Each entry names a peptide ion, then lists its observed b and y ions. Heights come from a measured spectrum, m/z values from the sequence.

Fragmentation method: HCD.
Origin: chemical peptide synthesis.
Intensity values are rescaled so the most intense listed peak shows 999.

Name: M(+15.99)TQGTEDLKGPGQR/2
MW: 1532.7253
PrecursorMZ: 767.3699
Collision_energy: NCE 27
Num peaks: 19
175.119 116 y1
249.090 126 b2
377.149 146 b3
434.170 68 b4
457.252 258 y4
514.273 999 y5
579.299 96 y11²⁺
642.368 216 y6
643.328 366 y12²⁺
693.852 79 y13²⁺
755.452 498 y7
779.288 188 b7
870.479 134 y8
892.372 107 b8
999.522 113 y9
1020.467 180 b9
1100.569 77 y10
1157.591 590 y11
1285.650 144 y12

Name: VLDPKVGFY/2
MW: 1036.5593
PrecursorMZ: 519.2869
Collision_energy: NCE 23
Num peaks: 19
182.081 78 y1
213.160 590 b2
328.187 354 b3
329.150 8 y2
355.697 44 y6²⁺
386.171 5 y3
413.211 66 y7²⁺
425.239 3 b4
428.750 8 b8²⁺
469.753 40 y8²⁺
485.239 9 y4
553.334 6 b5
613.334 28 y5
652.403 12 b6
709.424 12 b7
710.387 999 y6
825.414 977 y7
856.493 74 b8
938.498 127 y8

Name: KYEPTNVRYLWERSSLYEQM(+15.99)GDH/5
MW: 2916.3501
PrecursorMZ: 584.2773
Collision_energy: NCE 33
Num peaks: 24
156.077 999 y1
238.084 24 y4²⁺
271.104 94 y2
292.166 79 b2
302.113 42 y5²⁺
328.125 335 y3
330.179 5 b8³⁺
366.634 4 y6²⁺
421.208 96 b3
475.161 226 y4
494.764 10 b8²⁺
576.296 9 b9²⁺
579.302 19 b13³⁺
603.219 27 y5
608.313 6 b14³⁺
619.309 8 b5
632.838 16 b10²⁺
637.323 164 b15³⁺
675.018 233 b16³⁺
729.372 99 b17³⁺
732.262 24 y6
772.387 60 b18³⁺
955.481 12 b15²⁺
1012.023 36 b16²⁺

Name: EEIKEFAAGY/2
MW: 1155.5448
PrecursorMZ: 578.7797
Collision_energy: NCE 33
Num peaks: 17
182.081 999 y1
239.103 854 y2
259.092 164 b2
310.140 82 y3
372.177 26 b3
381.177 17 y4
500.271 21 b4
528.245 12 y5
629.314 53 b5
657.288 6 y6
776.383 35 b6
785.383 107 y7
847.420 60 b7
898.467 70 y8
918.457 37 b8
975.478 29 b9
1027.510 4 y9

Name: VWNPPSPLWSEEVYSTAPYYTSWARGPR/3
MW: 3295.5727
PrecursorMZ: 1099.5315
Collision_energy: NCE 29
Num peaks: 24
175.119 21 y1
272.172 17 y2
286.155 533 b2
329.193 24 y3
400.198 303 b3
497.251 36 b4
677.339 85 y11²⁺
681.336 19 b6
712.857 24 y12²⁺
763.381 22 y13²⁺
806.897 69 y14²⁺
888.429 90 y15²⁺
937.963 91 y16²⁺
1002.484 92 y17²⁺
1067.005 88 y18²⁺
1110.521 288 y19²⁺
1203.561 191 y20²⁺
1260.103 19 y21²⁺
1308.630 448 y22²⁺
1352.146 151 y23²⁺
1353.670 53 y11
1400.672 734 y24²⁺
1449.198 999 y25²⁺
1506.220 308 y26²⁺

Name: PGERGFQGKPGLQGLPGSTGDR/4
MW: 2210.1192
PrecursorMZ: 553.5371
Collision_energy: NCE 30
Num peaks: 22
155.081 90 b2
175.119 102 y1
345.164 720 y7²⁺
347.167 32 y3
386.690 25 b7²⁺
448.215 62 y4
461.584 19 y14³⁺
470.581 160 b14³⁺
508.276 74 b15³⁺
523.278 67 y16³⁺
535.247 85 y5
592.269 264 y6
612.828 34 b12²⁺
644.315 41 b6
676.857 36 b13²⁺
689.321 999 y7
705.363 507 y21³⁺
705.368 507 b14²⁺
761.910 331 b15²⁺
772.374 58 b7
859.427 45 y9
957.490 31 b9

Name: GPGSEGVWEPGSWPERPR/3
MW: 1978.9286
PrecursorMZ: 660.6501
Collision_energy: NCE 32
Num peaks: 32
155.081 240 b2
175.119 48 y1
212.103 124 b3
214.640 20 y3²⁺
272.172 75 y2
299.135 69 b4
327.688 39 y5²⁺
420.727 24 y6²⁺
428.178 49 b5
428.273 69 y3
464.243 14 y7²⁺
485.199 19 b6
492.754 13 y8²⁺
541.281 999 y9²⁺
584.267 34 b7
605.802 146 y10²⁺
654.368 94 y5
698.841 730 y11²⁺
748.376 175 y12²⁺
770.347 10 b8
776.886 972 y13²⁺
840.448 23 y6
841.408 403 y14²⁺
884.924 280 y15²⁺
899.389 14 b9
913.434 743 y16²⁺
927.480 7 y7
961.961 4 y17²⁺
984.501 13 y8
1081.554 116 y9
1210.596 13 y10
1396.676 13 y11

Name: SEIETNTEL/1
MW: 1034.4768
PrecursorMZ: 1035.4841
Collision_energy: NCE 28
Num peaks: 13
217.082 627 b2
261.145 81 y2
330.166 708 b3
362.192 270 y3
459.209 999 b4
476.235 132 y4
560.256 983 b5
577.283 265 y5
674.299 279 b6
706.325 76 y6
775.347 708 b7
819.409 84 y7
904.389 135 b8

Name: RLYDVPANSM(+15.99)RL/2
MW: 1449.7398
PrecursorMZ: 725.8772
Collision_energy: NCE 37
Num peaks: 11
270.192 27 b2
288.203 43 y2
433.256 39 b3
508.762 32 b9²⁺
548.283 999 b4
647.351 289 b5
804.403 46 y7
815.441 104 b7
903.472 82 y8
929.484 92 b8
1016.516 58 b9

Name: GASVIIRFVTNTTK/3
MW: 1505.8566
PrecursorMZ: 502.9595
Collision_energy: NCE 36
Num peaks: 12
129.066 339 b2
147.113 895 y1
216.098 250 b3
248.160 314 y2
349.208 75 y3
540.314 359 y9²⁺
564.299 210 y5
596.856 999 y10²⁺
646.390 246 y11²⁺
689.906 461 y12²⁺
725.425 71 y13²⁺
844.504 100 b8